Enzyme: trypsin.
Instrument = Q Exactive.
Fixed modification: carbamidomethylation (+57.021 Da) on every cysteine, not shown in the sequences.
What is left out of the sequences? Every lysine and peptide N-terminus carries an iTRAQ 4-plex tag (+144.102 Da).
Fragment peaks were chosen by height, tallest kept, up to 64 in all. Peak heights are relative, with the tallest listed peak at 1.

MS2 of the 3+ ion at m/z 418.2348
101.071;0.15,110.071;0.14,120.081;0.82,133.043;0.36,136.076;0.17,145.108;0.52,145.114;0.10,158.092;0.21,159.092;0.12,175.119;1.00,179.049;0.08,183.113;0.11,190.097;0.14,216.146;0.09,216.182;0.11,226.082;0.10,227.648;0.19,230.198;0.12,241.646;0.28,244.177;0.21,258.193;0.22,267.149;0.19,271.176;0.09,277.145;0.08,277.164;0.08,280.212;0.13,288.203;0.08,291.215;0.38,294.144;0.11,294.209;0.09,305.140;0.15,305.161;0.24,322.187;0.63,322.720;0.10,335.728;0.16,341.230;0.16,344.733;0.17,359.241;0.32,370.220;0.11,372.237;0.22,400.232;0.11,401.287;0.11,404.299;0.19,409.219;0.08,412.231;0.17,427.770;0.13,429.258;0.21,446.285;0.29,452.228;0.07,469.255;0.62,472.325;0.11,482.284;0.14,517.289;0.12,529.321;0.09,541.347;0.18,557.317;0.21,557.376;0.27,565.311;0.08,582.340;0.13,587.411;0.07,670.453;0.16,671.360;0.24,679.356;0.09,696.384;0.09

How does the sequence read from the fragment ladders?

Precursor: m/z 418.2348; charge: 3+; neutral mass: 1251.683 Da.

Series: y; read from: C-terminus; start: water plus a proton (19.018):
y1 175.119: +156.101 = R
y2 322.187: +147.068 = F
y3 469.255: +147.068 = F
y4 582.340: +113.085 = L/I
y5 696.384: +114.044 = N
What remains between the final y ion and the whole peptide (MH+)? 556.31 = an unread stretch

Starting from a proton (1.007), the b series reads from the N-terminus:
b1 244.177: +243.170 = V with the terminal +144.10
b2 372.237: +128.060 = Q
b3 429.258: +57.021 = G
b4 557.317: +128.059 = Q
b5 671.360: +114.043 = N

Matched peptide: VQGQNLFFR. Calculated mass: 1251.685 Da. Caveat: nothing in these steps tells L from I.

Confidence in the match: 0.99
Peak assignments: y1 (175.12), y2 (322.19), y3 (469.26), y4 (582.34), y5 (696.38), b1 (244.18), b2 (372.24), b3 (429.26), b4 (557.32), b5 (671.36), y1-NH3 (158.09), y2-NH3 (305.16), y3-NH3 (452.23), y4-NH3 (565.31), y5-NH3 (679.36), a1 (216.18), a4 (529.32), parent-H2O 3+ (412.23), imm(Q) (101.07), imm(F) (120.08), whole tag (145.11)